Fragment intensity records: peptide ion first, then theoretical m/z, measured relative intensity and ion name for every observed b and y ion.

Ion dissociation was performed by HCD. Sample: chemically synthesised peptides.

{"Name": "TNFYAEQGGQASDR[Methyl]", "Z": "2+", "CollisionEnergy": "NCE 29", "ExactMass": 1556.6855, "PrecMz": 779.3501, "ions": [[1032.470, 100, "y10"], [704.332, 80, "y7"], [961.433, 77, "y9"], [216.098, 69, "b2"], [363.166, 62, "b3"], [832.391, 61, "y8"], [1195.534, 59, "y11"], [647.311, 22, "y6"], [1342.602, 16, "y12"], [462.231, 14, "y4"], [189.135, 12, "y1"], [391.194, 12, "y3"], [671.805, 11, "y12++"], [526.230, 9, "b4"], [597.267, 8, "b5"], [598.271, 8, "y11++"], [726.309, 7, "b6"], [304.162, 3, "y2"], [516.739, 3, "y10++"], [590.289, 3, "y5"], [911.389, 2, "b8"]]}

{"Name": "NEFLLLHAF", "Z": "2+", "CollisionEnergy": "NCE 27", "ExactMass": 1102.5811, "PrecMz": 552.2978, "ions": [[860.503, 100, "y7"], [244.093, 81, "b2"], [713.434, 66, "y6"], [600.350, 58, "y5"], [391.161, 53, "b3"], [374.182, 46, "y3"], [487.266, 34, "y4"], [504.245, 10, "b4"], [166.086, 9, "y1"], [237.123, 6, "y2"], [989.545, 5, "y8"], [617.329, 4, "b5"], [867.472, 4, "b7"], [430.755, 2, "y7++"], [434.240, 2, "b7++"], [469.758, 2, "b8++"], [730.413, 2, "b6"], [938.509, 2, "b8"]]}

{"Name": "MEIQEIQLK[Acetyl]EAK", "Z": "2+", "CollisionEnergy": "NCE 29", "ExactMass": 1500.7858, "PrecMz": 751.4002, "ions": [[261.090, 100, "b2"], [1000.567, 70, "y8"], [1128.626, 51, "y9"], [871.525, 48, "y7"], [758.441, 41, "y6"], [1241.710, 27, "y10"], [630.382, 26, "y5"], [517.298, 23, "y4"], [374.174, 19, "b3"], [347.193, 15, "y3"], [631.276, 15, "b5"], [218.150, 12, "y2"], [621.359, 10, "y10++"], [502.233, 9, "b4"], [147.113, 8, "y1"], [564.817, 6, "y9++"], [1370.753, 5, "y11"], [744.360, 4, "b6"], [985.502, 1, "b8"]]}

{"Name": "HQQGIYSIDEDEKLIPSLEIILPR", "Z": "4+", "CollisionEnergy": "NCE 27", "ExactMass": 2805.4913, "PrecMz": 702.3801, "ions": [[498.340, 100, "y4"], [885.439, 69, "b15++"], [611.424, 56, "y5"], [828.897, 46, "b14++"], [385.256, 45, "y3"], [740.466, 36, "y6"], [1098.545, 33, "b19++"], [272.172, 31, "y2"], [519.321, 31, "y9++"], [564.289, 21, "b5"], [1037.635, 18, "y9"], [977.481, 17, "b17++"], [727.352, 13, "b6"], [814.384, 9, "b7"], [927.468, 9, "b8"], [1034.023, 9, "b18++"], [175.119, 8, "y1"], [266.125, 8, "b2"], [1042.495, 8, "b9"], [772.355, 6, "b13++"], [1415.607, 6, "b12"], [306.216, 5, "y5++"], [853.551, 5, "y7"], [883.009, 4, "y15++"], [940.583, 4, "y8"], [1155.087, 4, "b20++"], [1171.538, 4, "b10"], [1286.565, 3, "b11"], [249.674, 2, "y4++"], [364.180, 2, "b6++"], [370.737, 2, "y6++"], [394.183, 2, "b3"], [407.696, 2, "b7++"], [427.279, 2, "y7++"], [451.205, 2, "b4"], [760.974, 2, "y13++"], [1040.580, 2, "y18++"], [1769.870, 2, "b15"]]}

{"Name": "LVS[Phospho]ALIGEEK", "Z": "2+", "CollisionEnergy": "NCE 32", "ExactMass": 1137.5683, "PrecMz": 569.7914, "ions": [[462.219, 100, "y4"], [575.304, 88, "y5"], [926.423, 86, "y8"], [147.113, 68, "y1"], [688.388, 61, "y6"], [213.160, 44, "b2"], [759.425, 39, "y7"], [276.155, 31, "y2"], [380.158, 20, "b3"]]}

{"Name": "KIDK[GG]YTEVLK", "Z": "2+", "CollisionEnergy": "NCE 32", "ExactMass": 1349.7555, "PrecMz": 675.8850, "ions": [[1091.573, 100, "b8"], [147.113, 98, "y1"], [260.197, 97, "y2"], [1109.584, 95, "y8"], [992.505, 78, "b7"], [1204.657, 43, "b9"], [1222.668, 41, "y9"], [752.419, 36, "y6"], [994.557, 36, "y7"], [242.186, 31, "b2"], [589.356, 29, "y5"], [357.213, 28, "b3"], [359.265, 28, "y3"], [762.414, 22, "b5"], [496.756, 21, "b7++"], [599.351, 19, "b4"], [488.308, 14, "y4"], [546.290, 14, "b8++"], [863.462, 14, "b6"], [555.295, 7, "y8++"], [611.838, 7, "y9++"], [432.235, 5, "b6++"], [602.832, 5, "b9++"], [497.782, 2, "y7++"]]}

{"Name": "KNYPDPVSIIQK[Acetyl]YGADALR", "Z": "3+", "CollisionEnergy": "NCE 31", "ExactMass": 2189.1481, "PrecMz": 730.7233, "ions": [[765.389, 100, "y7"], [602.326, 96, "y6"], [935.495, 55, "y8"], [1063.553, 48, "y9"], [1014.525, 36, "b9"], [359.240, 26, "y3"], [618.288, 26, "b5"], [901.441, 21, "b8"], [1176.637, 18, "y10"], [175.119, 14, "y1"], [545.304, 14, "y5"], [136.074, 13, "imm Y"], [814.409, 12, "b7"], [474.267, 11, "y4"], [1127.609, 11, "b10"], [406.208, 8, "b3"], [1255.668, 8, "b11"], [713.390, 7, "b12++"], [468.251, 6, "y8++"], [715.341, 6, "b6"], [358.174, 5, "b6++"], [451.224, 5, "b8++"], [532.280, 5, "y9++"], [288.203, 4, "y2"], [383.198, 3, "y7++"], [588.822, 3, "y10++"], [1376.753, 3, "y12"], [1289.721, 2, "y11"], [243.145, 1, "b2"], [407.708, 1, "b7++"], [974.512, 1, "y17++"], [1425.774, 1, "b12"]]}